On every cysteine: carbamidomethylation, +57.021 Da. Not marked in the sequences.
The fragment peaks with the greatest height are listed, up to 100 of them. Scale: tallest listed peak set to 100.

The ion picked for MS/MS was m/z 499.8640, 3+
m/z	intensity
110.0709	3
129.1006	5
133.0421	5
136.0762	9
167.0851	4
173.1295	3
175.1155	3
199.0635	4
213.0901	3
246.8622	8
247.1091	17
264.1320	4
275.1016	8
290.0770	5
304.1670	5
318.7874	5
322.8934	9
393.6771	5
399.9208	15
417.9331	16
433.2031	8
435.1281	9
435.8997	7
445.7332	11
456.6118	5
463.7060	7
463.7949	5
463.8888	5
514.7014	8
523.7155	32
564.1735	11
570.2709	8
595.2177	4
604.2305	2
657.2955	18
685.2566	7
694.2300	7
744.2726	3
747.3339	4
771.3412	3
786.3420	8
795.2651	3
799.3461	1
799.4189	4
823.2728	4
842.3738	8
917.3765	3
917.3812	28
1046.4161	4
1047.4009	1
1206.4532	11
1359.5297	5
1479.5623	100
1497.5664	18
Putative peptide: QYCEMESHEER
Confidence: 99%
Theoretical neutral mass: 1496.5660 Da
Mass error: +2.8 ppm
Matched intensity: 40%
Bond coverage: 10 of 10
Order not shown by the fragments: none
Interpreted peaks: 110.0709 is imm. H, 133.0421 is imm. C(cam), 136.0762 is imm. Y, 175.1155 is y1, 264.1320 is a2, 275.1016 is b2-NH3, 304.1670 is y2, 393.6771 is y6 2+, 433.2031 is y3, 435.1281 is b3-NH3, 514.7014 is y8-H2O 2+, 523.7155 is y8 2+, 564.1735 is b4-NH3, 570.2709 is y4, 595.2177 is y9-NH3 2+, 657.2955 is y5, 685.2566 is y10 2+, 694.2300 is b5-H2O, 786.3420 is y6, 823.2728 is b6-H2O, 917.3765 is y7, 1046.4161 is y8, 1206.4532 is y9, 1497.5664 is precursor

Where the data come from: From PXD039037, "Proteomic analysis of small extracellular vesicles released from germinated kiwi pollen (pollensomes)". The sample was taken from Actinidia chinensis. The digest was prepared with trypsin. The mass spectrometer was TripleTOF 6600.